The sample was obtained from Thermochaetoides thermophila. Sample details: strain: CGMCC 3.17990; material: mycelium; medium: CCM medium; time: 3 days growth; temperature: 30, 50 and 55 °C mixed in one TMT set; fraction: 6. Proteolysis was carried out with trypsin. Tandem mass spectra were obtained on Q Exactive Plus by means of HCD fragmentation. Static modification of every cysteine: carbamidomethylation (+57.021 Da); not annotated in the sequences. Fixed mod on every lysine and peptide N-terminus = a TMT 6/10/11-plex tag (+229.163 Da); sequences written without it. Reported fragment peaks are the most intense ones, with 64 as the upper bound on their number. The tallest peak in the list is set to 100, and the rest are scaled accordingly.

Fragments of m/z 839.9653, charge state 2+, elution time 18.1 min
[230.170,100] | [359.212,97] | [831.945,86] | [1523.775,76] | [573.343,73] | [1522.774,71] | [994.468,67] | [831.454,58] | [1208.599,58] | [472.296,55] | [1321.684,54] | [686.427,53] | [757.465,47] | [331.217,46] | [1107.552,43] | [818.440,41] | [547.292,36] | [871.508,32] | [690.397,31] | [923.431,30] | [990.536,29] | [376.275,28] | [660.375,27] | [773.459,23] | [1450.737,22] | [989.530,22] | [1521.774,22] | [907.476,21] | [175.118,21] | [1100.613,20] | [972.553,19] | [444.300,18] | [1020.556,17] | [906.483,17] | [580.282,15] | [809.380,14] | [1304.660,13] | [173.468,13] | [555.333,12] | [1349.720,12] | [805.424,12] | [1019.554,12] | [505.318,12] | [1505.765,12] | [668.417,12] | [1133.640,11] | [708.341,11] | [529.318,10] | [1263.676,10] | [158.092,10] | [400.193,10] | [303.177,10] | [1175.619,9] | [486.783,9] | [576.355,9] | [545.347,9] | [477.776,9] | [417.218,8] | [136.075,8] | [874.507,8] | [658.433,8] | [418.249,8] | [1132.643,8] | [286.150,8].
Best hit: TSELLTDNAEK
Estimated confidence: 0.99
Calculated mass: 1677.9191 Da | Explained intensity: 25% | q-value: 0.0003 | Stretches of unproven order: none
Ion assignments:
intact tag	230.170
precursor-NH3^2	831.454
b1	331.217
b3	547.292
y4	690.397
y1	376.275
b4	660.375
b5	773.459
b7	989.530
y5	805.424
y7	1019.554
y2	505.318
y3	576.355
b6	874.507
b2	418.249
y8	1132.643